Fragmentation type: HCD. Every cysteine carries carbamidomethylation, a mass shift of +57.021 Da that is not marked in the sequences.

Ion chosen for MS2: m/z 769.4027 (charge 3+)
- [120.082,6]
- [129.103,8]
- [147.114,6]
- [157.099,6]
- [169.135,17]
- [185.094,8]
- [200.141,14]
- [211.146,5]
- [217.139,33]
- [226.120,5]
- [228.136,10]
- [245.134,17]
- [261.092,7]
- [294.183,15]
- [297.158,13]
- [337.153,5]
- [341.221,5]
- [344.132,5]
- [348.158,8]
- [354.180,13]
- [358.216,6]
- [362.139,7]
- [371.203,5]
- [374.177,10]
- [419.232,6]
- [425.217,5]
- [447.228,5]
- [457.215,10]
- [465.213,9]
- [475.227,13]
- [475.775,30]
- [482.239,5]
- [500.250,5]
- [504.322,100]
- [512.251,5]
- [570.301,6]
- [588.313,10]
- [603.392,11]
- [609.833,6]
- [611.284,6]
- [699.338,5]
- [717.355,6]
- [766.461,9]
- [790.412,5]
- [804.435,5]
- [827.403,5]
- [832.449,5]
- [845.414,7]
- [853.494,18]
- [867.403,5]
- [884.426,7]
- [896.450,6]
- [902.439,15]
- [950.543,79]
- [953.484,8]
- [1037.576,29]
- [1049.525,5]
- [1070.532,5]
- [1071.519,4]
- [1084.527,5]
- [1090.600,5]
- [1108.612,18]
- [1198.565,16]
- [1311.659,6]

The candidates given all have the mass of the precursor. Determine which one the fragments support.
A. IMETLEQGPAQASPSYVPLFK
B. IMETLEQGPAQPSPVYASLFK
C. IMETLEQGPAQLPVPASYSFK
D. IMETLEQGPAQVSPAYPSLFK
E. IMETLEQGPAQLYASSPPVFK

A. The counts of b and y ions that match are 18 for A, 12 for B, 13 for C, 12 for D and 14 for E.

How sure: 0.99
Annotated peaks:
F immonium	120.082
y1-H2O	129.103
y1	147.114
internal SP-CO	157.099
internal SP	185.094
internal PL	211.146
a2	217.139
internal GPA	226.120
b2	245.134
internal ME	261.092
y2	294.183
internal PAQ	297.158
internal MET-H2O	344.132
internal PSY	348.158
internal QGPA	354.180
internal PLF	358.216
internal MET	362.139
b3	374.177
a4	447.228
b4-H2O	457.215
b4	475.227
y8(2+)	475.775
y4	504.322
b5-H2O	570.301
b5	588.313
y5	603.392
y11-H2O(2+)	609.833
b6-H2O	699.338
b6	717.355
y6	766.461
b7-H2O	827.403
b7	845.414
y7	853.494
b8-H2O	884.426
b8	902.439
y8	950.543
y9	1037.576
b10	1070.532
y10-H2O	1090.600
y10	1108.612